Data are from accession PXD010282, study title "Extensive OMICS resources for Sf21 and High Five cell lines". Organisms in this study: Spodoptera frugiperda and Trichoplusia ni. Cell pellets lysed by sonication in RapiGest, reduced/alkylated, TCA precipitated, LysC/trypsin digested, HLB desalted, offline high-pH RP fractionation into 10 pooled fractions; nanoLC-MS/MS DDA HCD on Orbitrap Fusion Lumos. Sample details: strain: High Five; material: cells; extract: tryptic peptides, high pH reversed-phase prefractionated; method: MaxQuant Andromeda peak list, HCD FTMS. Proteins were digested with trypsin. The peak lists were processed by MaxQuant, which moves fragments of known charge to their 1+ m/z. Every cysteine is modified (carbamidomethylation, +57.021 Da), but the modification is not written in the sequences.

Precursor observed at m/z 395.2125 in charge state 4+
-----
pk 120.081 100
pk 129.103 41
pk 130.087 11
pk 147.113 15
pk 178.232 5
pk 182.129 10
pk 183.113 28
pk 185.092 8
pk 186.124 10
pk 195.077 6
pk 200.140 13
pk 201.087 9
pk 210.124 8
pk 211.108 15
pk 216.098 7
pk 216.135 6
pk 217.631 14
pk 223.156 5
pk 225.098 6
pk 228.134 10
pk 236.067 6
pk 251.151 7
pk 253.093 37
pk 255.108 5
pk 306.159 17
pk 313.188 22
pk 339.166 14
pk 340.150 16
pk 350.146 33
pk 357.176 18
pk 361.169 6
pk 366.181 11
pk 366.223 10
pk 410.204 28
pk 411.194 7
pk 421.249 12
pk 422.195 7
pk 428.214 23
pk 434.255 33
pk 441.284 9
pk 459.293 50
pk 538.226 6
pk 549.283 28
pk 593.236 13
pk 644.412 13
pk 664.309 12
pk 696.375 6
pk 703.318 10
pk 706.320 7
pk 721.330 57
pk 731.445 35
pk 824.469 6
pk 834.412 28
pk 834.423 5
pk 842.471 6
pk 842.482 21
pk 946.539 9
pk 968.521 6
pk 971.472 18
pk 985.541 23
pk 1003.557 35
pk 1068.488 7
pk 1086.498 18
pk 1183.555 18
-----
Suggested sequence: QVEAFGSQSGKPSKK, very strong
Modifications: none; Elemental formula: C68H112N20O23; Precursor error: -0.0 ppm; Bonds covered: 9 of 14; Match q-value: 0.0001; From protein: Peptidyl-prolyl cis-trans isomerase (LOC113500627, A0A7E5WAQ5); Order taken from the database: Q1-V2, S7-Q8, G10-K11, P12-K14
Interpreted peaks:
* 120.081 = immonium F
* 129.103 = y1-H2O+
* 130.087 = y1-NH3+
* 147.113 = y1+
* 185.092 = internal-PS
* 186.124 = internal-GK
* 200.140 = a2+
* 201.087 = internal-EA
* 210.124 = b2-H2O+
* 211.108 = b2-NH3+
* 216.098 = internal-SQ
* 216.135 = internal-SK
* 228.134 = b2+
* 313.188 = internal-KPS
* 339.166 = b3-H2O+
* 340.150 = b3-NH3+
* 357.176 = b3+
* 366.223 = y7++
* 410.204 = b4-H2O+
* 411.194 = b4-NH3+
* 421.249 = y8-H2O++
* 428.214 = b4+
* 441.284 = y4-H2O+
* 459.293 = y4+
* 644.412 = y6+
* 731.445 = y7+
* 842.471 = y8-NH3+
* 946.539 = y9+
* 985.541 = y10-H2O+
* 1003.557 = y10+